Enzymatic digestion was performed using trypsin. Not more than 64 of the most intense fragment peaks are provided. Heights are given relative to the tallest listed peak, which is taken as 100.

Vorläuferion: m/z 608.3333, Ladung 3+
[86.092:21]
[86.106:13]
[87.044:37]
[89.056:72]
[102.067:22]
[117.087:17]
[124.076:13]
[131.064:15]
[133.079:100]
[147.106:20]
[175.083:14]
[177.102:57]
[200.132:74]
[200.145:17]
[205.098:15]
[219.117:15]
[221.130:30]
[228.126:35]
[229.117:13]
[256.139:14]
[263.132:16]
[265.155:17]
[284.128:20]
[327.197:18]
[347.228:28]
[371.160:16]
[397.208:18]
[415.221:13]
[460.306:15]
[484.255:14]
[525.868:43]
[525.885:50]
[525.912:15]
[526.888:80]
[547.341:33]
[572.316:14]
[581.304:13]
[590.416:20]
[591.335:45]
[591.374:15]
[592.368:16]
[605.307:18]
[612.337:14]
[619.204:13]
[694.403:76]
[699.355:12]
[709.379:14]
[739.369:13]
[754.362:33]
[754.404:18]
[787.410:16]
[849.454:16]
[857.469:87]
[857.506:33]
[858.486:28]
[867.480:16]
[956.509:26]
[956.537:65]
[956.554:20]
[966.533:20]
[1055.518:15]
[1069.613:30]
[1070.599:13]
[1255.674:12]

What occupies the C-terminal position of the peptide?
K, lysine.

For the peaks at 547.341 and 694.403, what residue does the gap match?
The two peaks differ by 147.062; this matches phenylalanine (F), residue mass 147.068.

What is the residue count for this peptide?
Peptide length = 16 residues.

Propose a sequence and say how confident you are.
NIVGSPWIVYFSLSLK, high, 99%

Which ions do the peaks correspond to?
327.197 → b_3
347.228 → y_3
460.306 → y_4
547.341 → y_5
694.403 → y_6
849.454 → b_8-H2O
857.469 → y_7
867.480 → b_8
956.537 → y_8
966.533 → b_9
1069.613 → y_9
1255.674 → y_10

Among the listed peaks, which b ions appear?
b3, b8 and b9.